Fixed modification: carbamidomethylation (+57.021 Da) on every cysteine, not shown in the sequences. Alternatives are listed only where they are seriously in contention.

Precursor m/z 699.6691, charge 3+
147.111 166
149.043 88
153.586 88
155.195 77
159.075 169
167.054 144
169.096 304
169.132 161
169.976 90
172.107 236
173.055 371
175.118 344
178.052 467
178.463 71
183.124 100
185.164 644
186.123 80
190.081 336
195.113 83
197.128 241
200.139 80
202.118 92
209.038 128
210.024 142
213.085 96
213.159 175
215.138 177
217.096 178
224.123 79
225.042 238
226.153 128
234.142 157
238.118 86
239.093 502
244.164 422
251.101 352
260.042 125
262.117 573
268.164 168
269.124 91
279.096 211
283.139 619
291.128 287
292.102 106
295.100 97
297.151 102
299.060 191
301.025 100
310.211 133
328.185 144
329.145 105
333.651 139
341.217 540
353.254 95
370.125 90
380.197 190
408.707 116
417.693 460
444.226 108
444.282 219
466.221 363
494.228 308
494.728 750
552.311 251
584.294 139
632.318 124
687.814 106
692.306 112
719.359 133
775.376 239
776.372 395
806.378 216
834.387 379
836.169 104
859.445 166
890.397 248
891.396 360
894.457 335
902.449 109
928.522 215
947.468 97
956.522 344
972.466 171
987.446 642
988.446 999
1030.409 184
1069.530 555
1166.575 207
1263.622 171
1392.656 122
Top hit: DGHAERPAPPPASFDTLYR
P(correct): 0.90
Elemental formula: C93H137N27O29; Calculated monoisotopic mass: 2096.0076 Da; Error: -10.5 ppm; Bonds covered: 9 of 18; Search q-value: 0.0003; Protein: Putative RNA polymerase sigma-E factor (Sigma-24) (NITMOv2_4588, A0A0K2GJ48); Protein positions: 10-28; Taxon: Nitrospira moscoviensis; Measured neutral mass: 2095.985 Da; Order not fixed by the main ion series: D1-G2, A4-R6, P7-A8, A12-D15, T16-Y18
Labelled peaks: 175.118 = y1 +R | 552.311 = y4 +TLY | 972.466 = y8 | 1069.530 = y9 +P | 1166.575 = y10 +P | 1263.622 = y11 +P | 632.318 = y11^2 | 894.457 = y16^2 | 173.055 = b2 +DG | 333.651 = b6^2 | 834.387 = b8 +PA | 417.693 = b8^2 | 466.221 = b9^2 +P | 292.102 = b3-H2O

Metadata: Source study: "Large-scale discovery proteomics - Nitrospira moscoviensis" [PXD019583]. The sample derives from Nitrospira moscoviensis. Sample conditions: run type: fraction series; strain: M-1; genome: NZ_CP011801.1; material: cells; medium: NOB mineral salts medium with nitrite; setting: membrane bioreactor, steady state; extract: soluble protein fraction, high pH reversed-phase fractionated; fraction: high pH fraction 4. The sample was digested using trypsin. MS instrument: Q Exactive.